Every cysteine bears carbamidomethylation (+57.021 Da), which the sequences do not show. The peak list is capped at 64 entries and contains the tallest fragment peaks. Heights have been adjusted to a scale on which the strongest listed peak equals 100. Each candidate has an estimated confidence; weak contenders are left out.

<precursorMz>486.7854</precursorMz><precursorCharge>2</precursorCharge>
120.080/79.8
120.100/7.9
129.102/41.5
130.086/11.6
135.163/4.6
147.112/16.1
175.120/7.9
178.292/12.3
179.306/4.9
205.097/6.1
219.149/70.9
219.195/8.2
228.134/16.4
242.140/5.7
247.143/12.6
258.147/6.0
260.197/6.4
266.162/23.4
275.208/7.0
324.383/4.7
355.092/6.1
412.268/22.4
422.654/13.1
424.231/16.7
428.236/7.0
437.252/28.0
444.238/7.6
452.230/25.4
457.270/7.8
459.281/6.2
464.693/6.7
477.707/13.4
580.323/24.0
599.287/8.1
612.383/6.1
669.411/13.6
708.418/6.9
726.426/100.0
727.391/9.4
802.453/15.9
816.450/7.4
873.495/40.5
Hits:
#1 VFGGTVHKK (prob. 0.99)
Modifications: none
Mass error: +1.0 ppm
Intensity explained: 66%
Cleavages seen: 7 of 8
Protein: GMP synthase [glutamine-hydrolyzing] (Gmps, Q3THK7)
Taxon: Mus musculus
Neutral mass: 971.556 Da
Order not shown by the fragments: T5-V6
Peak annotations:
120.080/79.8 <imm. F>
120.100/7.9 <none>
129.102/41.5 <y1-18>
130.086/11.6 <y1-17>
135.163/4.6 <none>
147.112/16.1 <y1>
175.120/7.9 <none>
178.292/12.3 <none>
179.306/4.9 <none>
205.097/6.1 <int(FG)>
219.149/70.9 <a2>
219.195/8.2 <none>
228.134/16.4 <none>
242.140/5.7 <none>
247.143/12.6 <b2>
258.147/6.0 <int(GTV)>
260.197/6.4 <none>
266.162/23.4 <int(HK)>
275.208/7.0 <y2>
324.383/4.7 <none>
355.092/6.1 <none>
412.268/22.4 <y3>
422.654/13.1 <none>
424.231/16.7 <none>
428.236/7.0 <none>
437.252/28.0 <y8^2>
444.238/7.6 <none>
452.230/25.4 <none>
457.270/7.8 <none>
459.281/6.2 <none>
464.693/6.7 <none>
477.707/13.4 <none>
580.323/24.0 <none>
599.287/8.1 <none>
612.383/6.1 <y5>
669.411/13.6 <y6>
708.418/6.9 <y7-18>
726.426/100.0 <y7>
727.391/9.4 <none>
802.453/15.9 <none>
816.450/7.4 <none>
873.495/40.5 <y8>

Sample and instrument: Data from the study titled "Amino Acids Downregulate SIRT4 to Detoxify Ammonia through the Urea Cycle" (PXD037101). Sample organism: Mus musculus. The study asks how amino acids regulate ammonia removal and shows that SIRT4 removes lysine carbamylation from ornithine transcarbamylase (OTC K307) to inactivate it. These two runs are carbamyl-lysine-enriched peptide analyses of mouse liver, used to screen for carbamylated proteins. Cleavage enzyme: trypsin. Fragmentation was carried out by HCD, with Orbitrap Fusion Lumos as the instrument.